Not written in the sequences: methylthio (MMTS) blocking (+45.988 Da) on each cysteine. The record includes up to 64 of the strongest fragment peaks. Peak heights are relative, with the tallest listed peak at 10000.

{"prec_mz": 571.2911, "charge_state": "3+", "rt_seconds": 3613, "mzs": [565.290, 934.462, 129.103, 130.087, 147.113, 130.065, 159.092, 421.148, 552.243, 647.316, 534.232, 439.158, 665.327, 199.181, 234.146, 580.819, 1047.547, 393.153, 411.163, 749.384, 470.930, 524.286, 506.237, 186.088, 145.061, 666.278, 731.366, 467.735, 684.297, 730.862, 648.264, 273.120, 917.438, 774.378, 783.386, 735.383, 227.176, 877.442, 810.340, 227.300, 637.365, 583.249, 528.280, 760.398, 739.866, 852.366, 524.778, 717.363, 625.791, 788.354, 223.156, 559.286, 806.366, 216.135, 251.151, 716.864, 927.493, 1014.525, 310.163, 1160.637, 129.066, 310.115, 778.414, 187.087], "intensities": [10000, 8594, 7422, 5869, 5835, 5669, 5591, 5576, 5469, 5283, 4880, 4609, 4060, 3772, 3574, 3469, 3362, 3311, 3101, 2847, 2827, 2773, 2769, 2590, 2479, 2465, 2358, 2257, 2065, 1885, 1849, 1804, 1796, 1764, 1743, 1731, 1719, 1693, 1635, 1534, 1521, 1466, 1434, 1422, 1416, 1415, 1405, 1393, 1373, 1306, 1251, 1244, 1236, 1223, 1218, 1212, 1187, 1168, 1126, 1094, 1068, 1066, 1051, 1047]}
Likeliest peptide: EGDHIIIGQCRPLSK (leaning, 70%); or EGDHLIIGQCRPLSK (doubtful, 25%)
Fragment matches under the best match: {"129.103": "y1-H2O", "130.087": "y1-NH3", "147.113": "y1", "186.088": "internal-GQ", "199.181": "internal-II-CO", "216.135": "y2-H2O", "223.156": "internal-HI-CO", "227.176": "internal-II", "234.146": "y2", "251.151": "internal-HI", "310.115": "internal-GDH", "411.163": "a4", "421.148": "b4-H2O", "439.158": "b4", "467.735": "y8(2+)", "470.930": "y12(3+)", "528.280": "y14(3+)", "534.232": "b5-H2O", "552.243": "b5", "565.290": "precursor-H2O(3+)", "580.819": "y10(2+)", "625.791": "b11-H2O(2+)", "637.365": "y11(2+)", "647.316": "b6-H2O", "665.327": "b6", "730.862": "b13-H2O(2+)", "731.366": "y6-H2O", "739.866": "b13(2+)", "749.384": "y6", "760.398": "b7-H2O", "774.378": "b14-H2O(2+)", "778.414": "b7", "783.386": "b14(2+)", "877.442": "y7", "917.438": "y8-NH3", "934.462": "y8", "1047.547": "y9", "1160.637": "y10"}

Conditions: In terms of species, the sample is from Arabidopsis thaliana. Seedlings in ½ MS or nitrogen-free ½ MS overnight, 50 µM biotin 1 h; streptavidin pull-down, on-bead trypsin digestion; nanoLC C18 120 min gradient, Orbitrap Exploris 480 DDA with FAIMS (CV −45/−60/−75 V). Conditions of this sample: strain: Col-0; material: seedlings, 7-day-old; extract: streptavidin pull-down of biotinylated proteins, on-bead trypsin digest. Protein digestion was performed with trypsin. Fragment spectra were generated by HCD and measured on Orbitrap Exploris 480.